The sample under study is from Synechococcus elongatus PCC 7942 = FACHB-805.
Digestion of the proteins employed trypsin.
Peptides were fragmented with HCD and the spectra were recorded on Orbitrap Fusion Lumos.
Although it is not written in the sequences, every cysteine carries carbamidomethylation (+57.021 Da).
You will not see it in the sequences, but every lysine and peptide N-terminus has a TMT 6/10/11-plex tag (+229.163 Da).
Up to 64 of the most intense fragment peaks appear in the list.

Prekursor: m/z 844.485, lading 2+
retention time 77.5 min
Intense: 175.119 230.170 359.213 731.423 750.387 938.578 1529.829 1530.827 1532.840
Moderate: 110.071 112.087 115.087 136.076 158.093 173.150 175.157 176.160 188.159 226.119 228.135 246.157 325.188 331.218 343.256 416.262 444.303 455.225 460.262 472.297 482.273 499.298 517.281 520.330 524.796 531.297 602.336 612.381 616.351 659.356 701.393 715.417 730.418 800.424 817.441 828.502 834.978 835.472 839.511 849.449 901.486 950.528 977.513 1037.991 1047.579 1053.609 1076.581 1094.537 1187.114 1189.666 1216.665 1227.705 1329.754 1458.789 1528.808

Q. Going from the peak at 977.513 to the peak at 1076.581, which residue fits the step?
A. Subtraction gives 99.068, which matches the residue mass of valine (V) (99.068).

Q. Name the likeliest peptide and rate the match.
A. ELYDVQVLPQVR
ID confidence: 0.99

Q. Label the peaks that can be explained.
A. 175.119 y1, 499.298 y4, 612.381 y5, 839.511 y7, 938.578 y8, 1053.609 y9, 1216.665 y10, 1329.754 y11, 359.213 b1, 472.297 b2, 750.387 b4, 849.449 b5, 977.513 b6, 1076.581 b7, 1189.666 b8, 158.093 y1-NH3, 482.273 y4-NH3, 331.218 a1, 444.303 a2, 835.472 parent-H2O 2+, 325.188 int. PQV, 112.087 immonium R-NH3, 136.076 immonium Y, 230.170 tag ion

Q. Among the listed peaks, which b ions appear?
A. b1, b2, b4, b5, b6, b7 and b8.

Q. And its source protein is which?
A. Conserved hypothetical protein CHP03032 domain-containing protein (Synpcc7942_1336, Q31NK3), residues 327 to 338; it is shared, with other genes numbering 1.